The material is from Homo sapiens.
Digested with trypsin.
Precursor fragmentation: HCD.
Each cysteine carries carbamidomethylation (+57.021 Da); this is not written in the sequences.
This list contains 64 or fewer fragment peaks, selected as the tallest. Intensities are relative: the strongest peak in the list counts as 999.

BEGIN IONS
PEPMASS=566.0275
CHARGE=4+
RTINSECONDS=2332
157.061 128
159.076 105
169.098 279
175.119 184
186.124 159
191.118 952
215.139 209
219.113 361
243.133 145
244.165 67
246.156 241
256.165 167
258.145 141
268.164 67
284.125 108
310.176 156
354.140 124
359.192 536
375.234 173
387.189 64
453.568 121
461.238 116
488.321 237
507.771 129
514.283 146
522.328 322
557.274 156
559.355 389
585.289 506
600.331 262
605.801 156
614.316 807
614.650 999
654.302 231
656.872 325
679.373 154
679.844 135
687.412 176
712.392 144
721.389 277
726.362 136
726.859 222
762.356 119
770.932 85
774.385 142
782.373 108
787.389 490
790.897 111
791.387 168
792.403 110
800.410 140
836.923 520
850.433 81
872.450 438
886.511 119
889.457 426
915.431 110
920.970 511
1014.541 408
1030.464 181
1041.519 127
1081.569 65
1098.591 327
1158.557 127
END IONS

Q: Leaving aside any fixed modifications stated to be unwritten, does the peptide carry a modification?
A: The answer is no.

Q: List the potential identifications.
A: AFSDPAVSQSLKDDSKPEPDK
P(correct): 0.99

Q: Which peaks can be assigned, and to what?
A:
191.118: a2
219.113: b2
258.145: internal AVS
268.164: internal PAV
284.125: internal DPA
359.192: y3
453.568: y12+++
585.289: y5
614.316: y17+++
614.650: y17+++ isotope
679.844: y12++
787.389: y14++
800.410: y7
836.923: y15++
872.450: y16++
915.431: y8
920.970: y17++
1030.464: y9
1158.557: y10

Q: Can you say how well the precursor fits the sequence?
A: We calculate m/z 566.0288, so the error is -2.2 ppm.

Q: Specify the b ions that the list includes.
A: b2.

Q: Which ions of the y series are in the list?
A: y3, y5, y7, y8, y9, y10, y12, y14, y15, y16 and y17.

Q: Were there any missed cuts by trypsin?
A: Count: 1. Location: after K12.